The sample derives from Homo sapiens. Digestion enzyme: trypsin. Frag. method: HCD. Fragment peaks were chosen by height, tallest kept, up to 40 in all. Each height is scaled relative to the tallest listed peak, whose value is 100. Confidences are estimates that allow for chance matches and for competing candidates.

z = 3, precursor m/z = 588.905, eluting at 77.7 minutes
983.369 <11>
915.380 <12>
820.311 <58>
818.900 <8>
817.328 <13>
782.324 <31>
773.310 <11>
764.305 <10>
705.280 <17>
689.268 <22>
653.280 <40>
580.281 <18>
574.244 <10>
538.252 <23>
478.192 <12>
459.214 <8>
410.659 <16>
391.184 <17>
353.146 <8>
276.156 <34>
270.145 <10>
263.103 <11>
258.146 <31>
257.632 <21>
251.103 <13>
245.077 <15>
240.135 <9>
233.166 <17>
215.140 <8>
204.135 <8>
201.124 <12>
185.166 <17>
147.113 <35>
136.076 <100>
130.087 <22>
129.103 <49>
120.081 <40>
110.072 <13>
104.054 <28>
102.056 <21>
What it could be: {"MGRNMDDYEDFDEK": "99%"}
PTMs: none
Share of listed intensity explained: 73%
Cleavages seen: 10 of 13
Protein: G-protein coupled receptor-associated protein LMBRD2 (LMBRD2, Q68DH5)
Taxon: Homo sapiens
Order not fixed by the main ion series: G2-N4, M5-D6
Explained peaks: 136.076 -> Y immonium, 820.311 -> b7, 129.103 -> y1-H2O, 120.081 -> F immonium, 653.280 -> y5, 147.113 -> y1, 276.156 -> y2, 258.146 -> y2-H2O, 782.324 -> y6, 104.054 -> M immonium, 538.252 -> y4, 130.087 -> y1-NH3, 102.056 -> E immonium, 391.184 -> y3, 705.280 -> b6, 410.659 -> b7++, 245.077 -> ED internal, 817.328 -> y13++, 263.103 -> DF internal, 983.369 -> b8, 459.214 -> b4, 353.146 -> b6++